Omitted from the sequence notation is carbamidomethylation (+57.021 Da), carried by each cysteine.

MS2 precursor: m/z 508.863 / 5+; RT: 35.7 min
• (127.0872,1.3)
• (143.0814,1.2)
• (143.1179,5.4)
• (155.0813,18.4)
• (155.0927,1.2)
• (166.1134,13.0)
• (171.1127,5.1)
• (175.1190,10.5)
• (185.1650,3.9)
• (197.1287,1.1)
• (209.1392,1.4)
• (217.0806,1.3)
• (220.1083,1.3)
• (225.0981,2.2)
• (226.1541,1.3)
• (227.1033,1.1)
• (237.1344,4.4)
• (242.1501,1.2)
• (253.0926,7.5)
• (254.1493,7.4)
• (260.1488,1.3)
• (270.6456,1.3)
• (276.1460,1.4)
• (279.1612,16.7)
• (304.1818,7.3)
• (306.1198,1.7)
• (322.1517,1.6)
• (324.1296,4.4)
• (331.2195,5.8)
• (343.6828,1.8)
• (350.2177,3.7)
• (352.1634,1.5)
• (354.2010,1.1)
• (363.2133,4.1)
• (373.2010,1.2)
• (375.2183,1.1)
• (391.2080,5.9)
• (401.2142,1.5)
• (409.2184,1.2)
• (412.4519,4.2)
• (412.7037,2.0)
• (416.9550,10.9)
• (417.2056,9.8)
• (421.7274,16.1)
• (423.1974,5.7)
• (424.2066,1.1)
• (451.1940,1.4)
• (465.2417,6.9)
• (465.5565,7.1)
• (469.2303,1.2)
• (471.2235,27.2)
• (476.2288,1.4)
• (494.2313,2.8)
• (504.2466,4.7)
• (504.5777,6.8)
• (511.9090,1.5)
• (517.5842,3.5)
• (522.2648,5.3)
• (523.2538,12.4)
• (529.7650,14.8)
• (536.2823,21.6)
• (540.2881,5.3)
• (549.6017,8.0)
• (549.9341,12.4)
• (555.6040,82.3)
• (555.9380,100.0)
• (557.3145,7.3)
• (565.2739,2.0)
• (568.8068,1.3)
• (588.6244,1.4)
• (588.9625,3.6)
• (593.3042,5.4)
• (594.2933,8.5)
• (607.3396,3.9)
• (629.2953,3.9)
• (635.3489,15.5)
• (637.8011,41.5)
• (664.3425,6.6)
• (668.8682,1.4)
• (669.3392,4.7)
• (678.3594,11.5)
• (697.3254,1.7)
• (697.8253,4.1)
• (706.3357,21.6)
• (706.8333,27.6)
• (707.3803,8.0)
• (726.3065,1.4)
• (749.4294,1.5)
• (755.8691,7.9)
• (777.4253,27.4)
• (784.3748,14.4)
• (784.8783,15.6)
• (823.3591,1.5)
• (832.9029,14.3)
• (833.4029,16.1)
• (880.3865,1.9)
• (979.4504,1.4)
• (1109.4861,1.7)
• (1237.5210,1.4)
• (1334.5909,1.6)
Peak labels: {"int. PG-CO": 127.0872, "int. AA": 143.0814, "int. AV-CO": 143.1179, "int. PG": 155.0813, "y2 2+": 166.1134, "int. AV": 171.1127, "y1": 175.1190, "a2": 185.1650, "int. VP": 197.1287, "int. VH-CO": 209.1392, "int. SE": 217.0806, "int. HS": 225.0981, "int. EP": 227.1033, "int. VH": 237.1344, "int. AVA": 242.1501, "int. HD": 253.0926, "int. VPG": 254.1493, "y4-NH3 2+": 270.6456, "y4 2+": 279.1612, "int. HDA": 324.1296, "y2": 331.2195, "y5 2+": 343.6828, "b3": 350.2177, "int. VHD": 352.1634, "int. PGVH": 391.2080, "y7 2+": 421.7274, "int. VHDA": 423.1974, "int. VHDA 13C": 424.2066, "b4": 465.2417, "y12 3+": 471.2235, "y13 3+": 504.2466, "y13 3+ 13C": 504.5777, "y14 3+": 523.2538, "y9 2+": 529.7650, "b5": 536.2823, "y4-NH3": 540.2881, "y15 3+": 555.6040, "y15 3+ 13C": 555.9380, "y4": 557.3145, "y16 3+": 588.6244, "b6": 635.3489, "y11 2+": 637.8011, "y12-H2O 2+": 697.3254, "y12 2+": 706.3357, "y12 2+ 13C": 706.8333, "a8": 749.4294, "y13 2+": 755.8691, "b8": 777.4253, "y14 2+": 784.3748, "y14 2+ 13C": 784.8783, "y15 2+": 832.9029, "y15 2+ 13C": 833.4029}
Best match: IVHDAVAAVPGVHSESEGVEPERR, 0.99
Formula: C108H174N34O37; Monoisotopic mass: 2539.2779 Da; Explained intensity: 79%; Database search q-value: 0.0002; Neutral mass: 2539.279 Da; Residues whose order the peaks leave open: I1-H3, S14-E15, S16-E17, G18-V19, P21-E22

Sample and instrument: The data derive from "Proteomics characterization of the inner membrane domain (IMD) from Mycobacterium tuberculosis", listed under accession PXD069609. The biological material was derived from Mycobacterium tuberculosis TBR27. Experimental condition: material: inner membrane domain fraction; medium: Middlebrook 7H9 with OADC. Digestion: trypsin. Data acquired on Q Exactive.